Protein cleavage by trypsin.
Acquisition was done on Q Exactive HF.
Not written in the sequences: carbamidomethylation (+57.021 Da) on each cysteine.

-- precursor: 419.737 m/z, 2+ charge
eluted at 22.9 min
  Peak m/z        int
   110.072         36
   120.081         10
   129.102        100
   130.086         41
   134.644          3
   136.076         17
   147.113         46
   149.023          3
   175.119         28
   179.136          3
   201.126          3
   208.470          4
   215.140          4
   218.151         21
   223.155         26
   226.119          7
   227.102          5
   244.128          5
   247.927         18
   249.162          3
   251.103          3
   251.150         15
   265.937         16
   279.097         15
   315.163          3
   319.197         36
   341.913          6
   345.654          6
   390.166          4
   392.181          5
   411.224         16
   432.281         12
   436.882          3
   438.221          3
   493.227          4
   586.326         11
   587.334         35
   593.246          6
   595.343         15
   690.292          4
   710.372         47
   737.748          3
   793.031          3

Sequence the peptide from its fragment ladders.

With m/z 419.737 and charge 2+, the precursor has a neutral mass of 837.459 Da.

y-ion ladder, read starting at the C-terminus, from H2O plus a proton (19.018):
y1 147.113: +128.095 = K
y2 218.151: +71.038 = A
y3 319.197: +101.046 = T
y4 432.281: +113.084 = L/I
y5 595.343: +163.062 = Y
y6 710.372: +115.029 = D
The gap from the last y ion to the whole peptide (MH+) is 128.09, which corresponds to K

Peptide match KDYITAK; calc. mass 837.460 Da. The mass differences alone cannot distinguish L from I.

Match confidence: 99%
Peak assignments: y(1)-H2O 129.102; y(6) 710.372; y(1) 147.113; y(1)-NH3 130.086; y(3) 319.197; y(2) 218.151; imm(Y) 136.076; precursor-NH3^2 411.224; y(5) 595.343; DY internal 279.097; y(4) 432.281; b(2)-H2O 226.119; DYI internal 392.181; b(2) 244.128; b(2)-NH3 227.102; DYIT internal 493.227; IT internal 215.140; b(3)-NH3 390.166; y(2)-NH3 201.126; DY-CO internal 251.103